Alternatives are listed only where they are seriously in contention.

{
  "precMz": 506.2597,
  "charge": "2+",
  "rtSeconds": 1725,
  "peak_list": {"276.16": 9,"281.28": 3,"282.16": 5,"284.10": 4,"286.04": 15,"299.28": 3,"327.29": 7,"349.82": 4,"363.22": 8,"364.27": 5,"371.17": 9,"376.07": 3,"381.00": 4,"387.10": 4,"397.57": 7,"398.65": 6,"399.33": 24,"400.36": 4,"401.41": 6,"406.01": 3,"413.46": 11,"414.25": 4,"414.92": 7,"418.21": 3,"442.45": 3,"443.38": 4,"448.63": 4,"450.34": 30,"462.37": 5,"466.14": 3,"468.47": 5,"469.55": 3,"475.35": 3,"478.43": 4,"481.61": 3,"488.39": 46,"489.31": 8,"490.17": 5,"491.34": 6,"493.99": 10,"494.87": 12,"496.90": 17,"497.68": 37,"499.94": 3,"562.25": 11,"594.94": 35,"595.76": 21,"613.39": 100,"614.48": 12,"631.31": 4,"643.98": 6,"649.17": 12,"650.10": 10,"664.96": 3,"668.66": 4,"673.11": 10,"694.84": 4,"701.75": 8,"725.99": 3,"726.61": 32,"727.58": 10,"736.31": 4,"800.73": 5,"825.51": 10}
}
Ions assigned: y5 (613.39), precursor-H2O++ (497.68), y6 (726.61), y4 (450.34), b4 (399.33), b3 (286.04), b6 (649.17), y5 isotope (614.48), y7++ (413.46), b5 (562.25), y6 isotope (727.58), y7 (825.51), y2 (276.16), y3 (363.22), b4 isotope (400.36), b6-H2O (631.31), b7 (736.31)
First choice: ADVIYSSTR, 99%
Monoisotopic mass: 1010.5033 Da | Precursor error: +1.6 ppm | Intensity explained: 50% | Backbone bonds with an ion: 6 of 8 | Precursor neutral mass: 1010.505 Da

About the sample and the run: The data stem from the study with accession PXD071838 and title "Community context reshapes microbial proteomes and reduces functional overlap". Seven gut bacterial species were grown in YCFA medium with wheat straw fiber or fructose as single cultures, pairwise cultures and four-member consortia to test how community partners reshape each species' proteome. Cell pellets and culture supernatants were profiled by GeLC-MS/MS or fractionated shotgun proteomics. enzyme=trypsin. The technique used to fragment the peptides was CID. Expect fragment mass errors of up to 0.5 m/z.